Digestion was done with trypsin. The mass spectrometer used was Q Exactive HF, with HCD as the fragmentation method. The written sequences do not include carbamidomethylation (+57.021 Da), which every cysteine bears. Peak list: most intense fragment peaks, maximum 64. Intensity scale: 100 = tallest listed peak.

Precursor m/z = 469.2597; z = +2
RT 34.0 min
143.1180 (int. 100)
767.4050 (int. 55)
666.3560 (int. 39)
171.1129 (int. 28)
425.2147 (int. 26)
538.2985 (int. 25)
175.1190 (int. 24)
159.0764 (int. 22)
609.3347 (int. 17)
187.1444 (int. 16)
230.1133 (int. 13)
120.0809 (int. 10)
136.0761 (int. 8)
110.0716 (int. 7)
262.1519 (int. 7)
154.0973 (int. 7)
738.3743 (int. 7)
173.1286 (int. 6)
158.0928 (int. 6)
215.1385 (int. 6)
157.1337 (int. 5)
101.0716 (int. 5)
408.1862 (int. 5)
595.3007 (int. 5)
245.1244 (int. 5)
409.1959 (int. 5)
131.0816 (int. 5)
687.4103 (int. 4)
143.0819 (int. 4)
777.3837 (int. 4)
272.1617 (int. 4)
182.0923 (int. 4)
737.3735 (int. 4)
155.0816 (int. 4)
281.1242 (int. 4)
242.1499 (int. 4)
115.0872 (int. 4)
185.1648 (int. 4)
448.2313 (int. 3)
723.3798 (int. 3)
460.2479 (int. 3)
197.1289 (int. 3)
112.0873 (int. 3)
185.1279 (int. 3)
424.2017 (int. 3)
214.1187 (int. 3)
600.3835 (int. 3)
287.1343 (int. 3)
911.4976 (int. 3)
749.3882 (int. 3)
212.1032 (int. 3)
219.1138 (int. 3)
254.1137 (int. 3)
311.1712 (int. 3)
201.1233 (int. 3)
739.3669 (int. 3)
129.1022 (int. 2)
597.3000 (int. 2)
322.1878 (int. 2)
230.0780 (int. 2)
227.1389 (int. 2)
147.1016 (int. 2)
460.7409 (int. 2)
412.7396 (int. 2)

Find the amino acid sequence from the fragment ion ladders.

Since the precursor at m/z 469.2597 has charge 2+, its neutral mass is 936.505 Da.

Starting from water plus a proton (19.018), the y series reads from the C-terminus:
y1 175.1190: +156.1012 = R
y2 262.1519: +87.0329 = S
y3 425.2147: +163.0628 = Y
y4 538.2985: +113.0838 = L/I
y5 609.3347: +71.0362 = A
y6 666.3560: +57.0213 = G
y7 767.4050: +101.0490 = T
Remainder from the last y ion to MH+: 170.11 = a gap, perhaps A + V, or G + L/I

With a proton (1.007) as the starting point, the b ladder from the N-terminus reads:
b2 171.1129: +170.1056 = a gap, perhaps A + V, or G + L/I
b3 272.1617: +101.0488 = T

Together the steps give <170.1056>TGALYSR, with each open stretch written as its mass. Mass does not tell L from I, so L stands for either.

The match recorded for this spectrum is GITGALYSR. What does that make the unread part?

- GI: calculated 170.106, observed 170.1056
Peptide mass: 936.503 Da (calculated).

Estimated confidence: almost certain
Peak annotations: 175.1190: y1, 262.1519: y2, 425.2147: y3, 538.2985: y4, 609.3347: y5, 666.3560: y6, 767.4050: y7, 171.1129: b2, 272.1617: b3, 158.0928: y1-NH3, 245.1244: y2-NH3, 408.1862: y3-NH3, 749.3882: y7-H2O, 311.1712: b4-H2O, 143.1180: a2, 460.7409: precursor-NH3^2, 131.0816: TG-CO internal, 157.1337: AL-CO internal, 159.0764: TG internal, 185.1279: AL internal, 187.1444: IT-CO internal, 197.1289: IT-H2O internal, 212.1032: TGA-H2O internal, 215.1385: IT internal, 230.1133: TGA internal, 242.1499: GAL internal, 112.0873: imm R-NH3, 136.0761: imm Y